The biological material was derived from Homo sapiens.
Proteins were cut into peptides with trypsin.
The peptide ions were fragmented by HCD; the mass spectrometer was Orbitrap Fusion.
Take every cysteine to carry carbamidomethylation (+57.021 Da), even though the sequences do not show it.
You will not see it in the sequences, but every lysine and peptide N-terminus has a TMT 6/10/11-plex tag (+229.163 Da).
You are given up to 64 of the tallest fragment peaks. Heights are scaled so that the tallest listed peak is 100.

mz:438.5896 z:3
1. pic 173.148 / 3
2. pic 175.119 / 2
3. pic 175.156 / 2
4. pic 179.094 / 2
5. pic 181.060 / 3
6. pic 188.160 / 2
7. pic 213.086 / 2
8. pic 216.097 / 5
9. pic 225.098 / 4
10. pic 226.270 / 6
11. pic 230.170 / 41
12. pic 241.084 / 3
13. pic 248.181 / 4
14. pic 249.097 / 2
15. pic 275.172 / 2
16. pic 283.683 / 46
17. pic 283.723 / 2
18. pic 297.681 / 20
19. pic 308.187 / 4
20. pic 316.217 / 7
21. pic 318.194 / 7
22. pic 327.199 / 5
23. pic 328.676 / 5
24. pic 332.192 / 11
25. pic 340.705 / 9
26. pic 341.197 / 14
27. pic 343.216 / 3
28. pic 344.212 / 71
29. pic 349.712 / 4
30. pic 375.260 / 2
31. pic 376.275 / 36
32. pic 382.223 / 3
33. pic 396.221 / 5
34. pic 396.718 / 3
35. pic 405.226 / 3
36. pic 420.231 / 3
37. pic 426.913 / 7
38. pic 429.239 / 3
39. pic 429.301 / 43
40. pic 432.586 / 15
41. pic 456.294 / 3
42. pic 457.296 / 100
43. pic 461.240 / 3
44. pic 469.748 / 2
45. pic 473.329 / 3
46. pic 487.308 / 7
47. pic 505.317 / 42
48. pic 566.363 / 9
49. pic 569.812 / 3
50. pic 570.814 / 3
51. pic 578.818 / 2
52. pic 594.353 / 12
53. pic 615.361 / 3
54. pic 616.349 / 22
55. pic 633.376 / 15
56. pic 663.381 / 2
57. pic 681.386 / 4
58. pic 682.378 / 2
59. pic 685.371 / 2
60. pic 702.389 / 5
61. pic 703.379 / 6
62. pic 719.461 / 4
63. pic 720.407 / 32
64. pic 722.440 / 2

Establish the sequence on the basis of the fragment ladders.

In neutral form, the 3+ precursor at m/z 438.5896 has a mass of 1312.747 Da.

Stepping through the y ions from the C-terminus, beginning from water plus a proton (19.018):
y1 376.275: +357.257 = K(+229.16)
y2 505.317: +129.042 = E
y3 633.376: +128.059 = Q
y4 720.407: +87.031 = S
Going from the last y ion to the whole peptide (MH+): 593.35 = residues left unassigned

b fragments, read from the N-terminus, starting with one proton (1.007):
b1 344.212: +343.205 = N with the terminal +229.16
b2 457.296: +113.084 = L/I
b3 594.353: +137.057 = H
b4 681.386: +87.033 = S
MH+ minus water minus the last b ion: 614.36 = residues left unassigned

matched_peptide = NLHSQEK; calculated_mass = 1312.750 Da. Note that the steps do not separate L from I.

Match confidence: near certain
What each peak is:
- b2, 457.296
- b1, 344.212
- a2, 429.301
- y2, 505.317
- intact tag, 230.170
- y1, 376.275
- y4, 720.407
- y3-17, 616.349
- b3(2+), 297.681
- precursor-18(3+), 432.586
- y3, 633.376
- b4(2+), 341.197
- b3, 594.353
- b4-18(2+), 332.192
- a3, 566.363
- y2-18, 487.308
- a1, 316.217
- y4-17, 703.379
- internal SQ, 216.097
- b5-18(2+), 396.221
- y3-18(2+), 308.187
- b4, 681.386
- internal HS, 225.098
- y5-18(2+), 420.231
- y3-18, 615.361
- b5(2+), 405.226
- y5(2+), 429.239
- b6(2+), 469.748
- b4-18, 663.381